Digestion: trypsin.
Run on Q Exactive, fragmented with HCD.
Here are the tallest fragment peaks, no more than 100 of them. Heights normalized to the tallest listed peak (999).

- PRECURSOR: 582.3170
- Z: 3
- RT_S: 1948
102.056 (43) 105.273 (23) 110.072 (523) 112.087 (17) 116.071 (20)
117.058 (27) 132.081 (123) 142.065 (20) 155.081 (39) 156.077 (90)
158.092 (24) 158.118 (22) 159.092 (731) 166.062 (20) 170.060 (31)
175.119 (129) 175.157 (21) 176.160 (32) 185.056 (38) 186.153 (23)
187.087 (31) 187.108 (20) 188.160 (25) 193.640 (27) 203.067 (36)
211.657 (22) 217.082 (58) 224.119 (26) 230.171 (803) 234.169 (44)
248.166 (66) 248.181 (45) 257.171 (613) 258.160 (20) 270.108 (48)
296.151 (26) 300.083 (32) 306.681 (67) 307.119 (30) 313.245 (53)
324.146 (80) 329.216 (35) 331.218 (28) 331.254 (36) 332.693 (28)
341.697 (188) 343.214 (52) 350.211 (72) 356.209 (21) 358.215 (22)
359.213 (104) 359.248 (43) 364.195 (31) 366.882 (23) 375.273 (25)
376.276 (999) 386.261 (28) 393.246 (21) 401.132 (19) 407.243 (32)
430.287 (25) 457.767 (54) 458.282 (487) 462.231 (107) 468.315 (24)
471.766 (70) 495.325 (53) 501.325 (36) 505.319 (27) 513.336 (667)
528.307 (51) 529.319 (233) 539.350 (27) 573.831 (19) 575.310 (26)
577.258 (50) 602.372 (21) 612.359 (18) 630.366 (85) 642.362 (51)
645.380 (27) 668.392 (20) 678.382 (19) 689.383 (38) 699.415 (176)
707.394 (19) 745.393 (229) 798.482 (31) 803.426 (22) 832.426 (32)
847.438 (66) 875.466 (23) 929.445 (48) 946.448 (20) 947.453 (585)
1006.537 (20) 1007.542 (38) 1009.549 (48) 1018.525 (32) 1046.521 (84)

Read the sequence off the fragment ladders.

The precursor sits at m/z 582.3170 with charge 3+, so the neutral mass is 1743.929 Da.

Here is the y series, read from the C-terminus and starting from water plus a proton (19.018):
y1 376.276: +357.258 = K(+229.16)
y2 513.336: +137.060 = H
y3 699.415: +186.079 = W
y4 798.482: +99.067 = V
Taking the last y ion from MH+ leaves 946.45 = residues left unassigned

b fragments, read from the N-terminus, starting with one proton (1.007):
b ion 458.282: +457.275 = maybe D + L/I, or E + V, or M + P, after taking off the terminal +229.16; order not shown
b ion 529.319: +71.037 = A
b ion 630.366: +101.047 = T
b ion 745.393: +115.027 = D
b ion 832.426: +87.033 = S
b ion 947.453: +115.027 = D
b ion 1046.521: +99.068 = V
Last b ion to MH+ minus water: 680.40 = residues left unassigned

So far the sequence reads (457.275 Da)ATDSDVWHK(tmt), with masses in place of the unread parts.

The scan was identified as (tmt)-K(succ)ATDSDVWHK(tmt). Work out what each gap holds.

(tmt)-K(succ) weighs 457.274, for the gap of 457.275.
The peptide's calculated mass is 1743.920 Da.

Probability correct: 0.90
What each peak is:
376.276	y1
513.336	y2
257.171	y2 2+
699.415	y3
350.211	y3 2+
798.482	y4
458.282	b1
529.319	b2
630.366	b3
745.393	b4
832.426	b5
947.453	b6
1046.521	b7
359.248	y1-NH3
495.325	y2-H2O
341.697	y3-NH3 2+
612.359	b3-H2O
306.681	b3-H2O 2+
364.195	b4-H2O 2+
929.445	b6-H2O
430.287	a1
501.325	a2
602.372	a3
1018.525	a7
185.056	internal-DS-H2O
203.067	internal-DS
217.082	internal-TD
296.151	internal-WH-CO
324.146	internal-WH
110.072	Imm-H
159.092	Imm-W
230.171	cleaved tag